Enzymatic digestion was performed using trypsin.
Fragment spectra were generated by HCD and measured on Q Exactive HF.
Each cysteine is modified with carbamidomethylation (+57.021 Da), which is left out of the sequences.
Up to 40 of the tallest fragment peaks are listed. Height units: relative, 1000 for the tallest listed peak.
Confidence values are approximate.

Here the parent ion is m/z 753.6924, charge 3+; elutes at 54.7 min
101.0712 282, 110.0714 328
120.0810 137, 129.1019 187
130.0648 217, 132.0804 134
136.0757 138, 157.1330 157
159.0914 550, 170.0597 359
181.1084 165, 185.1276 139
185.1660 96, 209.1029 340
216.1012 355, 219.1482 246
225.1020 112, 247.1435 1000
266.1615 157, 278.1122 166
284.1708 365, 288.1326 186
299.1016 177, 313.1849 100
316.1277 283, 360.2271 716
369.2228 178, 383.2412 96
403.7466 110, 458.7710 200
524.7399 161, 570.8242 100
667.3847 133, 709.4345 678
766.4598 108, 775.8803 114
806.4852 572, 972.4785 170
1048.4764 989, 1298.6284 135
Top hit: WEYNVQEGKEDDVGNIVHK [90%]
Elemental formula: C99H147N27O34 | Precursor error: -2.2 ppm | Bond coverage: 5 of 18 | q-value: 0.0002 | Order not fixed by the main ion series: W1-E2, Y3-D12, G14-I16, H18-K19
Fragment assignments: b18-NH3++ (1048.4764) | imm. W (159.0914) | y2+ (284.1708) | imm. H (110.0714) | b2+ (316.1277) | imm. Q (101.0712) | y1-H2O+ (129.1019) | a2+ (288.1326) | y17++ (972.4785) | y2-H2O+ (266.1615) | imm. Y (136.0757) | y6+ (667.3847) | y14-NH3++ (775.8803) | y7+ (766.4598) | y3+ (383.2412)